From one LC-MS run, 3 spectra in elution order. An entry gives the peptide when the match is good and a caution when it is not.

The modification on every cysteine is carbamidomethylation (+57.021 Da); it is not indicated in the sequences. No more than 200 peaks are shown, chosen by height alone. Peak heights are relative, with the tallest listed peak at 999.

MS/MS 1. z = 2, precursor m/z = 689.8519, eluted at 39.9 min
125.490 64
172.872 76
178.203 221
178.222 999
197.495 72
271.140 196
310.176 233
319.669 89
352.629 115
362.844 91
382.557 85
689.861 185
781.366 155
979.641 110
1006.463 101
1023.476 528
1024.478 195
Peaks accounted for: y2 = 310.176, y6 = 781.366, y8-NH3 = 1006.463, y8 = 1023.476, y8 isotope = 1024.478
Top hit: LK[GG]NQLNEDYK [strong, 90%]
Precursor error: +0.3 ppm; Intensity explained: 34%; Taxon: Homo sapiens; Measured neutral mass: 1377.689 Da; Order not shown by the fragments: L1-K2, N3-Q4, L5-D8, Y9-K10

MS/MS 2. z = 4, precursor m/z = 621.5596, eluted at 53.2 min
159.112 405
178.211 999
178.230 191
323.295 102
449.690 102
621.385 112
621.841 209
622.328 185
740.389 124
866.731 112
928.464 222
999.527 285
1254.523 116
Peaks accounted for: a2 = 159.112, y6 = 740.389, y8 = 928.464, y9 = 999.527
Top hit: SVDK[GG]QHAVINYDASTDEHLVK [weak, 60%]
Measured neutral mass: 2482.209 Da

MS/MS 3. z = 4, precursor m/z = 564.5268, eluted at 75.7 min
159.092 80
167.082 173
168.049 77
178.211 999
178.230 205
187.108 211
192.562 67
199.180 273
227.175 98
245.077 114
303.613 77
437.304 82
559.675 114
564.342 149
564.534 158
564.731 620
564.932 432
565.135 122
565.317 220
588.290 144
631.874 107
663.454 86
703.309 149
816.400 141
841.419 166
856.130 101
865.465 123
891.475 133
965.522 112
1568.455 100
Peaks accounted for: y4 = 588.290, y5 = 703.309, y6 = 816.400, y13^2+ = 841.419
Top hit: EMDVVSQHK[GG]SALLDFYMK [weak, 60%]
Measured neutral mass: 2254.078 Da

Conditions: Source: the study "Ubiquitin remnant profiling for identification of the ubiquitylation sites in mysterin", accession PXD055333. Organism of origin: Homo sapiens. Sample conditions: strain: HEK293T; material: cells; genotype: mysterin RING finger mutant (H4014N) overexpression; extract: K-ε-GG ubiquitin remnant peptide enrichment. The protein sample was treated with trypsin for digestion. These are HCD spectra acquired on Orbitrap Fusion Lumos.